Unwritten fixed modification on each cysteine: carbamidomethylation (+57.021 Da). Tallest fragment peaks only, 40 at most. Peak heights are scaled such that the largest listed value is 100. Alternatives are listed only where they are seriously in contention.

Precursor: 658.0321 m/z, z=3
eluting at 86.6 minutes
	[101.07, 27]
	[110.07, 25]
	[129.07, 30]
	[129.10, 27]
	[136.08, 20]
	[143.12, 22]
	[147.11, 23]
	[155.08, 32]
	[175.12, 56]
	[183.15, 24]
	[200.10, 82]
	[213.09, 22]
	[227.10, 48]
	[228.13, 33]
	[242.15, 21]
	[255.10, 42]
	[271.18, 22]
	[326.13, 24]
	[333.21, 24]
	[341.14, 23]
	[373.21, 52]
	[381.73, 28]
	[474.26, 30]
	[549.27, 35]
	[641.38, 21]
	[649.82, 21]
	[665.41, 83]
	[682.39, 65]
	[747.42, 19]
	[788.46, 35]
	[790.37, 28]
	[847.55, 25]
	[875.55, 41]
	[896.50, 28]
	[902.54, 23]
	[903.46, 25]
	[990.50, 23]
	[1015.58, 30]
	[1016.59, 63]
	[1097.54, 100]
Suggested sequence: LRGPLQPLPGTCPAPEIR [probable, 90%]
Calculated monoisotopic mass: 1971.0724 Da; Matched intensity: 36%; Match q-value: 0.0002; Protein match: Plexin-D1 (Plxnd1, Q3UH93); Protein's organism: Mus musculus; Precursor neutral mass: 1971.074 Da
Fragment annotation: {"imm Q": 101.07, "y1": 175.12, "y2-NH3": 271.18, "b6++": 333.21, "b7++": 381.73, "y10++": 549.27, "b6": 665.41, "y6": 682.39, "a8": 847.55, "b8": 875.55, "y10": 1097.54}

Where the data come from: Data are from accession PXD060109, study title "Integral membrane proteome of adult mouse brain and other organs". Sample from Mus musculus. Sample details: genotype: wild type; material: forebrain; extract: integral membrane fraction (carbonate-extracted); time: adult. Proteins were proteolysed with trypsin.